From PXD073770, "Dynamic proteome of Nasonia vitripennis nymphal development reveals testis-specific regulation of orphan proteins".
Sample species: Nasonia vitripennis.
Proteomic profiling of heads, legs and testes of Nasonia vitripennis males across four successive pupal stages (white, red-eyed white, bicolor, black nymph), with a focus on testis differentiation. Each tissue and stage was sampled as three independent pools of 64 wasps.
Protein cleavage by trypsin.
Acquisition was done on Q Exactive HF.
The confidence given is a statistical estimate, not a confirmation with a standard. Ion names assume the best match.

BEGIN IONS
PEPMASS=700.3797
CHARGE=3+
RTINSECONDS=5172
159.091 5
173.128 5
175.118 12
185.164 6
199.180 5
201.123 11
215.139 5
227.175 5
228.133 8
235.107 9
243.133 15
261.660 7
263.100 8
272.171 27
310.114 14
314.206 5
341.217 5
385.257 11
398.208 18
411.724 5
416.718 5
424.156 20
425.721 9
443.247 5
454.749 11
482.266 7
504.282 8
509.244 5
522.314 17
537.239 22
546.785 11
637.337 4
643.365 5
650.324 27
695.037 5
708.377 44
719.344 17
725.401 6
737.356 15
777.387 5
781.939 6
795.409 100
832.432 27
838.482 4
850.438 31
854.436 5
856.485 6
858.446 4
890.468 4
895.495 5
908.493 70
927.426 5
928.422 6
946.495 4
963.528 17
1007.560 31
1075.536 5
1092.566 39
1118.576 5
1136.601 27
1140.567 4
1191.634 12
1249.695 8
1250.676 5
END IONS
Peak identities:
mz,ion
173.128,int. IS-CO
175.118,y1
199.180,int. LI-CO
201.123,int. IS
215.139,int. LE-CO
227.175,int. LI
228.133,int. NL
243.133,int. LE
261.660,y4^2
272.171,y2
310.114,b3
314.206,int. LIS
341.217,int. NLI
385.257,y3
398.208,y7^2
416.718,b8-H2O^2
424.156,b4
425.721,b8^2
443.247,int. SLLE
454.749,y8^2
482.266,b9^2
504.282,y9^2
509.244,a5
522.314,y4
537.239,b5
546.785,b10^2
650.324,b6
708.377,y6
719.344,b7-H2O
725.401,y13^2
737.356,b7
795.409,y7
832.432,b8-H2O
838.482,y15^2
850.438,b8
908.493,y8
946.495,b9-NH3
963.528,b9
1007.560,y9
1075.536,b10-NH3
1092.566,b10
1136.601,y10
1191.634,b11
1249.695,y11
Proposed peptide: DGHNLISLLEVLSGEHLPR
Posterior probability: 99%
Alternative assignments: none
Mods: none
Chemical formula: C92H151N27O29
Theoretical neutral mass: 2098.1171 Da
Explained intensity: 87%
Bonds covered: 15 of 18